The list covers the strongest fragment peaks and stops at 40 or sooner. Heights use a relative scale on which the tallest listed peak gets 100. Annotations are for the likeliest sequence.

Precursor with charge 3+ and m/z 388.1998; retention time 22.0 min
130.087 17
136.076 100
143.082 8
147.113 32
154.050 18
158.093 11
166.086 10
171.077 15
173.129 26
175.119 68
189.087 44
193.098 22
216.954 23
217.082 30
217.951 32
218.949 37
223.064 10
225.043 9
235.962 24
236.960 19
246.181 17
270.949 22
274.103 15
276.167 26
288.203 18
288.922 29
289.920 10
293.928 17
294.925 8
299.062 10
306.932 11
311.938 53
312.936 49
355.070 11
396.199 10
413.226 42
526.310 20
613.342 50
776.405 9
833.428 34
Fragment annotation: 136.08 = immonium Y, 158.09 = y1-NH3, 173.13 = a2, 175.12 = y1, 274.10 = internal-SEG, 276.17 = y2, 396.20 = y3-NH3, 413.23 = y3, 526.31 = y4, 613.34 = y5, 776.41 = y6, 833.43 = y7
Best match: LSEGYSIHTR (99%)
Modifications: none
Elemental formula: C50H79N15O17
Calculated monoisotopic mass: 1161.5778 Da
Mass error: -0.2 ppm
Backbone bonds with an ion: 7 of 9
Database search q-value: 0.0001
Source protein: Proteasome subunit beta type-1 (PSMB1, F6YYB1)
Species: Equus caballus
Measured neutral mass: 1161.578 Da
Residues the ladder does not order: L1-E3

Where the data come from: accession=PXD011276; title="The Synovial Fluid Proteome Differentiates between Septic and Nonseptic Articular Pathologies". This sample is of Equus caballus origin. The protein sample was treated with trypsin for digestion. Instrument for these spectra: Q Exactive.